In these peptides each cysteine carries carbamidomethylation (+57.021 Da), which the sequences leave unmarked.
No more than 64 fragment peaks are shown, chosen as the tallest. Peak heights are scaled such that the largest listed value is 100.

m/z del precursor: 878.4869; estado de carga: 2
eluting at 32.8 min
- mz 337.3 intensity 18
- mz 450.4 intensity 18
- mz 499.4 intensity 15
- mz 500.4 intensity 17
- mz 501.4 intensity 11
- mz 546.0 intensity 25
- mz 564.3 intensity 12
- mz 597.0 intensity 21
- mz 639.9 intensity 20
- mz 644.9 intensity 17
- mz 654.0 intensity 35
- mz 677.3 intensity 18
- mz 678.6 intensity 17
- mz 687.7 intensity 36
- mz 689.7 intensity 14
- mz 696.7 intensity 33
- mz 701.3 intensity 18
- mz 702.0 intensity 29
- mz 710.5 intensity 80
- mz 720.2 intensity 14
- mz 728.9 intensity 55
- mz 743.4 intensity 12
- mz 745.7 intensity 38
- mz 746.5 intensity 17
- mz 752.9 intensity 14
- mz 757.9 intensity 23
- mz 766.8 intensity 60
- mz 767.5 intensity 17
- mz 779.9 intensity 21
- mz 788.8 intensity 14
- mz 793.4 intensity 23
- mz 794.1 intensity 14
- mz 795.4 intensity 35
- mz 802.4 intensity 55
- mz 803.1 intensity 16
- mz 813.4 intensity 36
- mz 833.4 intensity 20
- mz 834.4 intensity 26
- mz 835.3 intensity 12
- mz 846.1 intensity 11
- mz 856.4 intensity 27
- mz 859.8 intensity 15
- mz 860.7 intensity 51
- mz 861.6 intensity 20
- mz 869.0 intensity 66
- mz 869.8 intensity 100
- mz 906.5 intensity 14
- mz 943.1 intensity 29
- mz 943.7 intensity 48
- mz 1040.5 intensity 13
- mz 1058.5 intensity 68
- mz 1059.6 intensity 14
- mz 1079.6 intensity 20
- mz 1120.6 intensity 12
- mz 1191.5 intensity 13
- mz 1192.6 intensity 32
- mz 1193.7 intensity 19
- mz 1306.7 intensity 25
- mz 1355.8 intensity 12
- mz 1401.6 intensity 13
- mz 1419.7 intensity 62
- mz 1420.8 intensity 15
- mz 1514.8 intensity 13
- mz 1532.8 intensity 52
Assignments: 337.3 = y3, 450.4 = y4, 677.3 = y6, 943.7 = y8, 1058.5 = y9, 1192.6 = y10, 597.0 = y10^2, 1355.8 = y11, 678.6 = y11^2, 728.9 = y12^2, 564.3 = b5, 813.4 = b7, 1079.6 = b9, 1306.7 = b11, 654.0 = b11^2, 1419.7 = b12, 710.5 = b12^2, 1532.8 = b13, 766.8 = b13^2, 802.4 = b14^2, 1040.5 = y9-18, 795.4 = b7-18, 1401.6 = b12-18, 1514.8 = b13-18, 793.4 = y13^2 or b14-18^2, 869.8 = precursor-18^2, 1059.6 = y9 isotope, 1193.7 = y10 isotope, 1420.8 = b12 isotope
Sequence: LGETYK[Label:13C(6)]DHENIIIAK[Label:13C(6)], almost certain, 99%
Modifications: a heavy SILAC label on K6 and a heavy SILAC label on K15; Bonds covered: 10 of 14; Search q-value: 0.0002; Taxon: Mus musculus

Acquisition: Species: Mus musculus. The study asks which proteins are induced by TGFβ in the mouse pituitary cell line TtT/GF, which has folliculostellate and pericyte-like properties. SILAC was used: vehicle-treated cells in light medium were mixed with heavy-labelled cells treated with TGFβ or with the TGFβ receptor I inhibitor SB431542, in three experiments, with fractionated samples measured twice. Conditions of this sample: strain: TtT/GF; material: cultured cells; silac mix: vehicle (light) and SB431542 TGFβ receptor I inhibitor (heavy); fraction: fraction 9. Proteins were proteolysed with trypsin. Tandem mass spectra were obtained on LTQ Orbitrap. Fragment masses are of low resolution, good to about 0.5 m/z.